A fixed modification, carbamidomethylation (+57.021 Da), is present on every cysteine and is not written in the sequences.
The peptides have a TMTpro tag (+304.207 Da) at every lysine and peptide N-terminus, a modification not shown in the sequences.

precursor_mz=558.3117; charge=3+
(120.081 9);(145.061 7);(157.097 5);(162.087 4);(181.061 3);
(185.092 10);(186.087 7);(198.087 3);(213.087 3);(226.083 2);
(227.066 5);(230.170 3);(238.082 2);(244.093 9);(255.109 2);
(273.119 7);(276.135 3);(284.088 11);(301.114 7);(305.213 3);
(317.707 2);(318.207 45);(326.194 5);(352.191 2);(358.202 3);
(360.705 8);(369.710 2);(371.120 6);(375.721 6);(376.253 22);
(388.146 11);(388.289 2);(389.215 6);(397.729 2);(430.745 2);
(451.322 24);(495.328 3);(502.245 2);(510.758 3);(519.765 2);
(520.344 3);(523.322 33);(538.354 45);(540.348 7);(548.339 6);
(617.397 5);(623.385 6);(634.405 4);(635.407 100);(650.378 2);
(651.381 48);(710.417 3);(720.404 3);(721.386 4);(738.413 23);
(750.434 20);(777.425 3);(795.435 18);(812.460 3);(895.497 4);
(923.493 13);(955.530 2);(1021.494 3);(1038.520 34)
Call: AFQSGQDPSK [99%]
Calculated mass: 1671.9077 Da
Matched intensity: 84%
Cleavages seen: 9 of 9
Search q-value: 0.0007
Species: Mus musculus
Stretches of unproven order: none
Annotated peaks: 635.407 y3, 651.381 b3, 538.354 y2, 318.207 y3++, 1038.520 b7, 523.322 b2, 451.322 y1, 738.413 b4, 376.253 b1, 750.434 y4, 795.435 b5, 923.493 b6, 388.146 internal SGQD, 185.092 internal PS, 120.081 immonium F, 244.093 internal QD, 145.061 internal SG, 186.087 internal GQ, 273.119 internal QSG, 301.114 internal GQD, 375.721 y4++, 623.385 a3, 617.397 y3-H2O, 157.097 internal PS-CO, 721.386 b4-NH3, 895.497 a6, 710.417 a4, 213.087 internal DP, 720.404 b4-H2O, 520.344 y2-H2O, 305.213 cleaved tag, 777.425 b5-H2O, 495.328 a2, 276.135 internal FQ, 1021.494 b7-NH3, 255.109 internal QSG-H2O, 430.745 y5-H2O++

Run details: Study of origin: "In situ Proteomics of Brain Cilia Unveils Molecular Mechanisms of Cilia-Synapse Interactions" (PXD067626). Origin (species): Mus musculus. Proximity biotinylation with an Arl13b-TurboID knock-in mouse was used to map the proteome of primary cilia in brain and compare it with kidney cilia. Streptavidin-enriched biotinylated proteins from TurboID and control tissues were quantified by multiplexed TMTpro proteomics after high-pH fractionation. Sample details: extract: streptavidin-enriched biotinylated proteins; fraction: fraction 7. Proteolysis: trypsin. The method of fragmentation was HCD.